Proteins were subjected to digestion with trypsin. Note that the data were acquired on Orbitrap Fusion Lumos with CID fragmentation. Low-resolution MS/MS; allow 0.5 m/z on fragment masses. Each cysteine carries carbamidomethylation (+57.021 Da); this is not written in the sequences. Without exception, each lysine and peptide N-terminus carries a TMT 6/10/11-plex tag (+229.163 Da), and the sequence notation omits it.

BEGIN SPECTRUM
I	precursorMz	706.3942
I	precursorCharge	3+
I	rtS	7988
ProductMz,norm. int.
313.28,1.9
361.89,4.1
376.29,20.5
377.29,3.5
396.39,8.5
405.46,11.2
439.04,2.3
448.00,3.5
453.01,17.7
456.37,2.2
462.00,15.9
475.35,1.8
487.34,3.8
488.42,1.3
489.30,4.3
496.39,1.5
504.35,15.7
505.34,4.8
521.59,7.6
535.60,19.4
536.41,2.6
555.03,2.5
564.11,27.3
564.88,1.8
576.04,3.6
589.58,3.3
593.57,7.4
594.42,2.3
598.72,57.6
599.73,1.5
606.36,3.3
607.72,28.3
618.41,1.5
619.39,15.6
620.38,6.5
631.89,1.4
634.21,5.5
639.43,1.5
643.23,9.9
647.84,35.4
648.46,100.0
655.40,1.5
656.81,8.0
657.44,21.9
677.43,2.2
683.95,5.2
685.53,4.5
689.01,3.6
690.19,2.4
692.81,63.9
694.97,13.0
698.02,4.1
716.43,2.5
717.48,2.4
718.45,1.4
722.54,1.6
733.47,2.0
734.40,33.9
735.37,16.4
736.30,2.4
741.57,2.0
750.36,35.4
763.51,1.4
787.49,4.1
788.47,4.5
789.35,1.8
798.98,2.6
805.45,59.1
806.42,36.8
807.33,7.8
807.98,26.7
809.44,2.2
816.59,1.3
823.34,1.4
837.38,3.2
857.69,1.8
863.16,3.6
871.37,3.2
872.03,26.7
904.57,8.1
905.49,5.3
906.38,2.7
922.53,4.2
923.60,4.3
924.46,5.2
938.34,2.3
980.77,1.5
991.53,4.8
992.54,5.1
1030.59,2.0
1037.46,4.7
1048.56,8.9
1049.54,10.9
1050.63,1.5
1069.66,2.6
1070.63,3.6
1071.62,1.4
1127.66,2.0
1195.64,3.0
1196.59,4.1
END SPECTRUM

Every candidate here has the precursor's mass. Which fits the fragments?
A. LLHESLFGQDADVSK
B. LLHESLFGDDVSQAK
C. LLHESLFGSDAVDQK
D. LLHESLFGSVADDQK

(D)

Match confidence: very high, 99%
What each peak is:
mz,ion
376.29,y1
504.35,y2
619.39,y3
734.40,y4
805.45,y5
991.53,y7
1048.56,y8
598.72,y9 2+
456.37,b2
809.44,b5
405.46,b5 2+
922.53,b6
462.00,b6 2+
1069.66,b7
535.60,b7 2+
564.11,b8 2+
607.72,b9 2+
692.81,b11 2+
750.36,b12 2+
716.43,y4-H2O
787.49,y5-H2O
396.39,b5-H2O 2+
647.84,b10-H2O 2+
453.01,y6 2+ or b6-H2O 2+
904.57,y6 or b6-H2O
377.29,y1 isotope
505.34,y2 isotope
620.38,y3 isotope
735.37,y4 isotope
806.42,y5 isotope